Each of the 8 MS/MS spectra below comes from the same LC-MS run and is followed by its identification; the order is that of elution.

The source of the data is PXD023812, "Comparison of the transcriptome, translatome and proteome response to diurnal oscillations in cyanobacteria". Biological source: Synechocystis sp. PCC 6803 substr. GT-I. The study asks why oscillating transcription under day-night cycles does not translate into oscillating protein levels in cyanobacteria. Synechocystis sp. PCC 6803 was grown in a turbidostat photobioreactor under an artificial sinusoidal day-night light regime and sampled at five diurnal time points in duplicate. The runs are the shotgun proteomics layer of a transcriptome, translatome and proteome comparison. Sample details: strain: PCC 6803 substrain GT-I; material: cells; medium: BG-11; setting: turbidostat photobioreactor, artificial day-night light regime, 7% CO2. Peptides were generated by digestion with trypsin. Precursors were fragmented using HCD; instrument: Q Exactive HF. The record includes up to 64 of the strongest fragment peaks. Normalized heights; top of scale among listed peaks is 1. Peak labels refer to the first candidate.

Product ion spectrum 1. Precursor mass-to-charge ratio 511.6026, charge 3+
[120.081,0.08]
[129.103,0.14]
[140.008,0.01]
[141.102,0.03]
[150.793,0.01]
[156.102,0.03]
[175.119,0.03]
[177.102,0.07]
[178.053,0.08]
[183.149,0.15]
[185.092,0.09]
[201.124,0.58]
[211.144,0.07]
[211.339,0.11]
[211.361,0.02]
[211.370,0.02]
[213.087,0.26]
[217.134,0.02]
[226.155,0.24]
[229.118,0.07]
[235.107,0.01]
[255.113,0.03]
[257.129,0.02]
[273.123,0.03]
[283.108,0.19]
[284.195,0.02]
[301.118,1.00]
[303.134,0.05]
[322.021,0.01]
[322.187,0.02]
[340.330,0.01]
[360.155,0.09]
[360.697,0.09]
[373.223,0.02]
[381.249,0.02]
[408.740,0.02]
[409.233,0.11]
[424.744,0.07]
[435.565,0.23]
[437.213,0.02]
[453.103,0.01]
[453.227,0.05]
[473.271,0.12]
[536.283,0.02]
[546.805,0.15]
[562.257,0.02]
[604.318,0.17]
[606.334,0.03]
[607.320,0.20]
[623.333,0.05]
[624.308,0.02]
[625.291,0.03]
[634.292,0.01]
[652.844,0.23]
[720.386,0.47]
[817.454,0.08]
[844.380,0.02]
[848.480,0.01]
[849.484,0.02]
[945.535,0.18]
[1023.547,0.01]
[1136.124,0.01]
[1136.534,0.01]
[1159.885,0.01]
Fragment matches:
- 201.12: a2
- 720.39: y6
- 435.57: y11(3+)
- 652.84: y11(2+)
- 945.54: y8
- 604.32: y10(2+)
- 546.81: y9(2+)
- 473.27: y8(2+)
- 360.16: internal PDF
- 360.70: y6(2+)
- 120.08: immonium F
- 229.12: b2
- 424.74: y7(2+)
- 623.33: y5
- 453.23: y3
- 175.12: y1
- 373.22: internal FPK
- 322.19: y2
- 848.48: y7
Best match: DIPDFPKPGIMFR, probability 0.99
Mods: none
Calculated monoisotopic mass: 1531.7857 Da
Cleavages seen: 10 of 12
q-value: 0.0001
From protein: Adenine phosphoribosyltransferase (apt, P73935)
Protein's organism: Synechocystis sp.
Precursor neutral mass: 1531.786 Da
Order taken from the database: D1-I2, G9-I10

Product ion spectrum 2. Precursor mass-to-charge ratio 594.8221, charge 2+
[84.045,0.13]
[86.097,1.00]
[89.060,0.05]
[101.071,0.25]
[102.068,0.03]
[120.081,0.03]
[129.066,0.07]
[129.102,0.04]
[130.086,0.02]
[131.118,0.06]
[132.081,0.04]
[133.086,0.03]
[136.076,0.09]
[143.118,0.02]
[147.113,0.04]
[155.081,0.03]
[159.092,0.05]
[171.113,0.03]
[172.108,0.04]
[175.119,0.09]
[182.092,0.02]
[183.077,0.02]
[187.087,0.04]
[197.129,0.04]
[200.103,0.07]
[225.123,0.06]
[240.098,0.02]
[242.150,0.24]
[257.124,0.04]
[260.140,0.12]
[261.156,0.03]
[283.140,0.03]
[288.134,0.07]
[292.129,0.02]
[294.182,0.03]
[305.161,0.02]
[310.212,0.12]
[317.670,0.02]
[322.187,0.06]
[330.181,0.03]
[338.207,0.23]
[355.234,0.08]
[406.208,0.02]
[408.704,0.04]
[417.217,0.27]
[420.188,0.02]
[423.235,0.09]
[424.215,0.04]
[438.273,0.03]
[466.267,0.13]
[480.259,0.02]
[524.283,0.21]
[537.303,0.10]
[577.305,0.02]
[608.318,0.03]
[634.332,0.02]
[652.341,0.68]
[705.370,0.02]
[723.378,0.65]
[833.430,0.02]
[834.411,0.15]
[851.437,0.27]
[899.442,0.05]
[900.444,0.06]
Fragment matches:
- 86.10: immonium L/I
- 652.34: y6
- 723.38: y7
- 851.44: y8
- 417.22: y8-18(2+)
- 101.07: immonium Q
- 242.15: internal IQ
- 338.21: b3
- 524.28: y4
- 834.41: y8-17
- 84.05: a1
- 466.27: b4
- 310.21: a3
- 537.30: b5
- 175.12: y1
- 423.24: y3
- 355.23: internal LIQ
- 200.10: internal QA
- 129.07: internal AG
- 322.19: y2
- 225.12: b2
- 172.11: internal QA-28
- 197.13: a2
- 257.12: internal QAG
- 120.08: immonium F
- 438.27: a4
- 634.33: y6-18
- 305.16: y2-17
- 705.37: y7-18
- 317.67: y6-18(2+)
- 833.43: y8-18
- 406.21: y3-17
Best match: [-17.0265]-QLIQAGATTFR, probability 0.99
Mods: cyclisation to pyroglutamate on the N-terminus
Calculated monoisotopic mass: 1187.6299 Da
Cleavages seen: 8 of 10
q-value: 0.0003
From protein: Pyruvate kinase 2 (pyk2, P73534)
Protein's organism: Synechocystis sp.
Precursor neutral mass: 1187.630 Da
Order taken from the database: Q1-L2, G6-A7

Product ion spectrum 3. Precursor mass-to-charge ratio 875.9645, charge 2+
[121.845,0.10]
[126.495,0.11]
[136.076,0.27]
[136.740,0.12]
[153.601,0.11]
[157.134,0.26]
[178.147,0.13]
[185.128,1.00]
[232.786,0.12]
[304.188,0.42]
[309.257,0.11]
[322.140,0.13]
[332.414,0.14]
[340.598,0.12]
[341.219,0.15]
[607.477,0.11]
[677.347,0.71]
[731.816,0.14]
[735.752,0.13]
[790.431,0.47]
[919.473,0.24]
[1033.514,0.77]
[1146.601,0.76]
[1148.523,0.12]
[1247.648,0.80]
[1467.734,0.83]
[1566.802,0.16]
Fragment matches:
- 185.13: b2
- 1467.73: y13
- 1247.65: y11
- 1033.51: y9
- 1146.60: y10
- 677.35: y6
- 790.43: y7
- 136.08: immonium Y
- 157.13: a2
- 919.47: y8
- 1566.80: y14
- 341.22: b4
- 322.14: internal GYT
Best match: LAVGYTLNEISNDITK, probability 0.99
Mods: none
Calculated monoisotopic mass: 1749.9149 Da
Cleavages seen: 9 of 15
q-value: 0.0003
From protein: Carbamoyl phosphate synthase large chain (carB, Q55756)
Protein's organism: Synechocystis sp.
Precursor neutral mass: 1749.914 Da
Order taken from the database: L1-A2, S11-K16

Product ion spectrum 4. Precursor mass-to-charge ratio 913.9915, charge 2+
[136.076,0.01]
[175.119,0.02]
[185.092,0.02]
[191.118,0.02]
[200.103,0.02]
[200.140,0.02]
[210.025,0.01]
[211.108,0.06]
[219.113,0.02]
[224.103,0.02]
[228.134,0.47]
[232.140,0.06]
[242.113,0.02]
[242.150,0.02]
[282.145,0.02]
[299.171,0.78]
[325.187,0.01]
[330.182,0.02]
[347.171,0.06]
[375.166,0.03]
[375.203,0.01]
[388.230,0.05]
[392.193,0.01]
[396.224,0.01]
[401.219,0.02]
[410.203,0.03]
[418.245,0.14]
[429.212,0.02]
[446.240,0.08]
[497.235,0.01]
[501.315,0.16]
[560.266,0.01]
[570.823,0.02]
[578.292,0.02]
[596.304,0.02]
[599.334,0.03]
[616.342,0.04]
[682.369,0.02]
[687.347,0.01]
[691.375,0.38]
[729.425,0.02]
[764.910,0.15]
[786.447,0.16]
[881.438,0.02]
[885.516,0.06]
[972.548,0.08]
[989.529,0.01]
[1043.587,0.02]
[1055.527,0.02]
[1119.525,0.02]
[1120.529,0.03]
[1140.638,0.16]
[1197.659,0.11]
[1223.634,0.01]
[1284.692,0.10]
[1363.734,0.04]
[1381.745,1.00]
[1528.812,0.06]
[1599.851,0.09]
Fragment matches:
- 1381.75: y15
- 299.17: b3
- 228.13: b2
- 691.38: y15(2+)
- 501.32: y5
- 1140.64: y12
- 786.45: y8
- 764.91: y16(2+)
- 418.25: a4
- 1197.66: y13
- 1284.69: y14
- 1599.85: y17
- 446.24: b4
- 972.55: y10
- 1528.81: y16
- 885.52: y9
- 211.11: b2-17
- 232.14: y2
- 347.17: internal QAF
- 388.23: y4
- 616.34: y6
- 1363.73: y15-18
- 410.20: internal PSGPA
- 599.33: y13(2+)
- 682.37: y15-18(2+)
- 282.15: b3-17
- 175.12: y1
- 200.10: internal QA
- 185.09: internal PS
- 429.21: b4-17
- 219.11: internal AF
- 200.14: a2
- 191.12: internal AF-28
- 570.82: y12(2+)
- 242.11: internal PSG
- 729.43: y7
- 224.10: internal PSG-18
- 1043.59: y11
- 497.24: internal PSGPAS
- 687.35: b7
Best match: VQAFPSGPASVGLDLGVGR, probability 0.99
Mods: none
Calculated monoisotopic mass: 1825.9686 Da
Cleavages seen: 16 of 18
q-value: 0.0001
From protein: Slr1266 protein (slr1266, P74179)
Protein's organism: Synechocystis sp.
Precursor neutral mass: 1825.968 Da
Order taken from the database: V1-Q2, G16-V17

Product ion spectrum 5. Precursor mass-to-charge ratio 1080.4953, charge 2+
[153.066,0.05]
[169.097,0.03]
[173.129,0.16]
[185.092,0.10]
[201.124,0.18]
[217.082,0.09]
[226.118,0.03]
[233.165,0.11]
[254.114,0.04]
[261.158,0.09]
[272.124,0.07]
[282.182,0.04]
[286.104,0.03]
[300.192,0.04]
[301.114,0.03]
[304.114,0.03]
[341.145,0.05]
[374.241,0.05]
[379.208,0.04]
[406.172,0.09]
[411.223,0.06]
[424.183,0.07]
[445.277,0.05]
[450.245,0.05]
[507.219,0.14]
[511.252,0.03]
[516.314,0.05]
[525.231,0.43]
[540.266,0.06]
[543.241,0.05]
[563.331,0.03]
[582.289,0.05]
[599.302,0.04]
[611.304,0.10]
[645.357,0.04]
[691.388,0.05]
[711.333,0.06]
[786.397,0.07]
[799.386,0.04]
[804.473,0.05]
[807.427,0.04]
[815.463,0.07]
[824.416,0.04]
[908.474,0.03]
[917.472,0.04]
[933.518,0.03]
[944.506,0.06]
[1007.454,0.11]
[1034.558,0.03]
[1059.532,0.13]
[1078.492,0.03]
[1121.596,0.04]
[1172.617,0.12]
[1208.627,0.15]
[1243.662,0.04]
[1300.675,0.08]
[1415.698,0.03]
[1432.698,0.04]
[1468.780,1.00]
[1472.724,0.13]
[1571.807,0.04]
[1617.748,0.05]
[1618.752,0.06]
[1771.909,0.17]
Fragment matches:
- 525.23: b6-18
- 1007.45: y10
- 611.30: internal PAIEEA
- 217.08: y2-18
- 424.18: b5-18
- 540.27: internal PAIEE
- 711.33: b8
- 1618.75: y16 13C
- 411.22: internal PAIE
- 1617.75: y16
- 341.15: b4
- 543.24: b6
- 824.42: b9
- 599.30: internal PVTTAE
- 282.18: internal PAI
- 1432.70: b15-18
- 254.11: b3
- 226.12: a3
- 1078.49: y11
- 304.11: y3-18
Best match: [-17.0265]-QAASTTPAIEEAPVTTAESSES, probability 0.90
Mods: cyclisation to pyroglutamate on the N-terminus
Calculated monoisotopic mass: 2158.9754 Da
Cleavages seen: 7 of 21
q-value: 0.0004
From protein: Protein Thf1 (thf1, P73956)
Protein's organism: Synechocystis sp.
Precursor neutral mass: 2158.976 Da
Order taken from the database: Q1-A3, P7-A8, P13-S22

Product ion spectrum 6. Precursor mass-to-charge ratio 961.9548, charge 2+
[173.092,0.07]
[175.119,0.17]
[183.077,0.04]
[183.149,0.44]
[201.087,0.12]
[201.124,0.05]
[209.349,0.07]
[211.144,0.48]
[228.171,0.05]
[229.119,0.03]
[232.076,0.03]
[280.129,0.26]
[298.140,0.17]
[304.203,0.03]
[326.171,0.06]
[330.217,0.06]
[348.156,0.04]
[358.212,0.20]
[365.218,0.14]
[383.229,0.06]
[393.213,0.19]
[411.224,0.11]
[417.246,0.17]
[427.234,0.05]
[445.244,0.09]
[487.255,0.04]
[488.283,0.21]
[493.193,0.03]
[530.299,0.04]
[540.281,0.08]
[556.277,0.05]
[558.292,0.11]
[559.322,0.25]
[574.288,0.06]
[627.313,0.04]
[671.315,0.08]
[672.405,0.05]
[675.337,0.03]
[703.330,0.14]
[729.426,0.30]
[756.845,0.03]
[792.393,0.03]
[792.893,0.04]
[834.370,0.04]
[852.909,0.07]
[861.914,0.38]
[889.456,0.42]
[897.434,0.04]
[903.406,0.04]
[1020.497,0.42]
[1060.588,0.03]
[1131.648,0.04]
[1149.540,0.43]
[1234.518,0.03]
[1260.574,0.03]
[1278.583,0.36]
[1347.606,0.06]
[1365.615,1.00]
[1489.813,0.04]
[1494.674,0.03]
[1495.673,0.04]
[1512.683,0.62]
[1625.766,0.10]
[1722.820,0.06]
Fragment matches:
- 1365.62: y12
- 1512.68: y13
- 211.14: internal PL
- 183.15: internal PL-28
- 1149.54: y10
- 889.46: y8
- 1020.50: y9
- 861.91: y15(2+)
- 1278.58: y11
- 729.43: y7
- 280.13: b3-18
- 559.32: y5
- 488.28: y4
- 358.21: internal PLF
- 393.21: b4-18
- 175.12: y1
- 298.14: b3
- 417.25: y3
- 703.33: internal PLFSEE
- 201.09: b2
- 558.29: b5
- 411.22: b4
- 1625.77: y14
- 445.24: internal PLFS
- 540.28: b5-18
- 173.09: a2
- 852.91: y15-18(2+)
- 383.23: a4
- 1347.61: y12-18
- 574.29: internal PLFSE
- 1722.82: y15
- 672.41: y6
- 183.08: b2-18
- 627.31: b6-18
- 530.30: a5
- 1495.67: y13-18 13C
- 897.43: y16(2+)
- 903.41: b8
- 493.19: internal FSEE
- 1494.67: y13-18
- 1260.57: y11-18
- 756.85: y13(2+)
Best match: EAPLFSEEMC[+57.0215]GLAALER, probability 0.99
Mods: carbamidomethylation on C10
Calculated monoisotopic mass: 1921.8914 Da
Cleavages seen: 15 of 16
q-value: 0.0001
From protein: Putative arsenical pump-driving ATPase (sll0086, Q55794)
Protein's organism: Synechocystis sp.
Precursor neutral mass: 1921.895 Da
Order taken from the database: L15-E16

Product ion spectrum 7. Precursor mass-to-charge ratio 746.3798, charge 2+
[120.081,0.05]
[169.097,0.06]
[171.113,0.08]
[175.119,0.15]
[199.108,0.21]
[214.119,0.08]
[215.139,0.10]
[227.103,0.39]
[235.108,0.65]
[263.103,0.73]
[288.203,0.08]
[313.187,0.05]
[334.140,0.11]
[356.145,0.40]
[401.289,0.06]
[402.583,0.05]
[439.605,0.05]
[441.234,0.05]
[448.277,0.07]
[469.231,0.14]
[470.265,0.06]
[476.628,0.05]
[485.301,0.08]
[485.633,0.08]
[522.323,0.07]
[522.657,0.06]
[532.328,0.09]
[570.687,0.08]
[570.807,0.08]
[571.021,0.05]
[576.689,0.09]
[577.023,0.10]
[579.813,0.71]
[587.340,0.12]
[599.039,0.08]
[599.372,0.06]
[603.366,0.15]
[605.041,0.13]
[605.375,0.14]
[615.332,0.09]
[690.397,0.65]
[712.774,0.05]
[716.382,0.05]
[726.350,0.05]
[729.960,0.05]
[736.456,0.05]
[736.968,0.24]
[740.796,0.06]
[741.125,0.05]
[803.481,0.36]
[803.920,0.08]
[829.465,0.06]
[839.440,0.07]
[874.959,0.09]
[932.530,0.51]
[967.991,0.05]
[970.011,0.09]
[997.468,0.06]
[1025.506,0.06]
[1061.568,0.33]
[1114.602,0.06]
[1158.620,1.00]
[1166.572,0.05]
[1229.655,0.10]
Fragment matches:
- 1158.62: y10
- 263.10: b2
- 579.81: y10(2+)
- 235.11: a2
- 690.40: y6
- 932.53: y8
- 356.15: internal PEE
- 227.10: internal PE
- 803.48: y7
- 1061.57: y9
- 199.11: internal PE-28
- 603.37: y5
- 175.12: y1
- 469.23: internal PEEI
- 334.14: b3
- 1229.66: y11
- 615.33: y11(2+)
- 532.33: y4
- 570.81: y10-18(2+)
- 288.20: y2
- 401.29: y3
- 169.10: internal AP
- 120.08: immonium F
Best match: DFAPEEISAMILR, probability 0.99
Mods: none
Calculated monoisotopic mass: 1490.7439 Da
Cleavages seen: 11 of 12
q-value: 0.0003
From protein: Chaperone protein dnaK3 (dnaK3, P73098)
Protein's organism: Synechocystis sp.
Precursor neutral mass: 1490.745 Da
Order taken from the database: D1-F2

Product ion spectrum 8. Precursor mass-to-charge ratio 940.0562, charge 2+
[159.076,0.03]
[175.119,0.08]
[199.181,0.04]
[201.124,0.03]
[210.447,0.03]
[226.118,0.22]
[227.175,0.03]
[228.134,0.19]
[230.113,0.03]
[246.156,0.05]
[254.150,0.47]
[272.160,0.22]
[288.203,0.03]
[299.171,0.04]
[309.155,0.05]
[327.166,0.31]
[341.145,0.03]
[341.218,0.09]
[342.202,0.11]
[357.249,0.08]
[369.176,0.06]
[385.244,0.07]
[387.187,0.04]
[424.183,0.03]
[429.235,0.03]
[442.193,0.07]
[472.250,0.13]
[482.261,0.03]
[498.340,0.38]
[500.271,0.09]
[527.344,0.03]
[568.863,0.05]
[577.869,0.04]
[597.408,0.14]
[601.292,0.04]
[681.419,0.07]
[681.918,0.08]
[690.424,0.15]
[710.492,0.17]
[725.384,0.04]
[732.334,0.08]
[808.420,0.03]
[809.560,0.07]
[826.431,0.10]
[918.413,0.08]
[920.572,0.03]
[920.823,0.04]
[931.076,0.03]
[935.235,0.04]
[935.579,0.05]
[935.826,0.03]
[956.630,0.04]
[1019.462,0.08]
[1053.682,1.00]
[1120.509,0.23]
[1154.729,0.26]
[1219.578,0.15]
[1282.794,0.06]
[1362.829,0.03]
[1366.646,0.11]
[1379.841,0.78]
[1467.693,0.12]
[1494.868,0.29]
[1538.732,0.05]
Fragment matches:
- 1053.68: y9
- 1379.84: y12
- 254.15: b3-18
- 498.34: y4
- 327.17: internal PQT
- 1494.87: y13
- 1154.73: y10
- 272.16: b3
- 226.12: internal PQ
- 710.49: y6
- 690.42: y12(2+)
- 597.41: y5
- 342.20: internal LID
- 826.43: b8
- 500.27: b5
- 175.12: y1
- 357.25: a4
- 681.92: y12-18(2+) 13C
- 809.56: y7
- 385.24: b4
- 681.42: y12-18(2+)
- 442.19: internal DPQT
- 1282.79: y11
- 568.86: y10-18(2+)
- 309.16: internal PQT-18
- 199.18: internal LI-28
- 956.63: y8
- 725.38: b7
- 577.87: y10(2+)
- 482.26: b5-18
- 429.24: internal SLID
- 808.42: b8-18
- 201.12: internal SL
- 341.15: internal DPQ
- 227.18: internal LI
- 527.34: y9(2+)
- 159.08: b2
- 288.20: y2
- 230.11: internal QT
Best match: ASLIDPQTPFVIVPILR, probability 0.99
Mods: none
Calculated monoisotopic mass: 1878.0979 Da
Cleavages seen: 14 of 16
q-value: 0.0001
From protein: Uracil phosphoribosyltransferase (upp, P72753)
Protein's organism: Synechocystis sp.
Precursor neutral mass: 1878.098 Da
Order taken from the database: A1-S2, P14-I15